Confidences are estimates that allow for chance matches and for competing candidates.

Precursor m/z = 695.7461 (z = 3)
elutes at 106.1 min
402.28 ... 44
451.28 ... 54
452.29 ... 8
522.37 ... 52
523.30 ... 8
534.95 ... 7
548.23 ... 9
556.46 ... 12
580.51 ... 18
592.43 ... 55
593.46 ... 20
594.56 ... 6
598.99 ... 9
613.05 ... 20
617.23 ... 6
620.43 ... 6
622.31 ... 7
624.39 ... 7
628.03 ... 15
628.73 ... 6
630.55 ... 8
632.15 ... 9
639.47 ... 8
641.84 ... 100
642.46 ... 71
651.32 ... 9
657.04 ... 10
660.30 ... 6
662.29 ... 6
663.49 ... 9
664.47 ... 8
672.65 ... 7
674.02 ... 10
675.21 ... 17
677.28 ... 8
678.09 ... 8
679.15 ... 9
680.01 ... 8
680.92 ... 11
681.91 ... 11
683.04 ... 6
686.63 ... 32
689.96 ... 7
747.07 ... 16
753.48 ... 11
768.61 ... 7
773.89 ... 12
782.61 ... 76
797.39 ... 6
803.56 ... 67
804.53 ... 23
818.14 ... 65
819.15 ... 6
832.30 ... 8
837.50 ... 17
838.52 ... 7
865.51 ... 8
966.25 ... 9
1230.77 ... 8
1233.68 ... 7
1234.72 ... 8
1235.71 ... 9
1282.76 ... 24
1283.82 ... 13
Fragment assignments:
y5^2+	402.28
y1	451.28
y1 13C	452.29
y2	522.37
y2 13C	523.30
b7^2+	534.95
b8^2+	592.43
y3	593.46
y3 13C	594.56
b9^2+	641.84
y10-H2O^2+	679.15
b11^2+	747.07
b12^2+	782.61
y5	803.56
y5 13C	804.53
b13^2+	818.14
b9	1282.76
b9 13C	1283.82
ID: [+304.2071]-HAVVEVEDVPLAAK[+304.2071] [confident]
Modified residues: a TMTpro tag on the N-terminus and a TMTpro tag on K14
Calculated monoisotopic mass: 2084.2127 Da
Error: +1.8 ppm
Bonds covered: 6 of 13
Protein match: Transcription initiation factor TFIID subunit 7-like (TAF7L, Q5H9L4)
Residues: 139-152

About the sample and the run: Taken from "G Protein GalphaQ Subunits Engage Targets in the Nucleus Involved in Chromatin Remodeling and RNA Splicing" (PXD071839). The biological material was derived from Homo sapiens. The sample: strain: HEK293A; material: cells; extract: streptavidin pulldown of biotinylated proteins; multiplexed conditions: Galphaq(Q209L)-TurboID, Galphaq(wild type)-TurboID, TurboID-CaaX control. Protease for the digest: trypsin. Data were collected with CID fragmentation on Orbitrap Fusion. Fragment masses are of low resolution, good to about 0.5 m/z.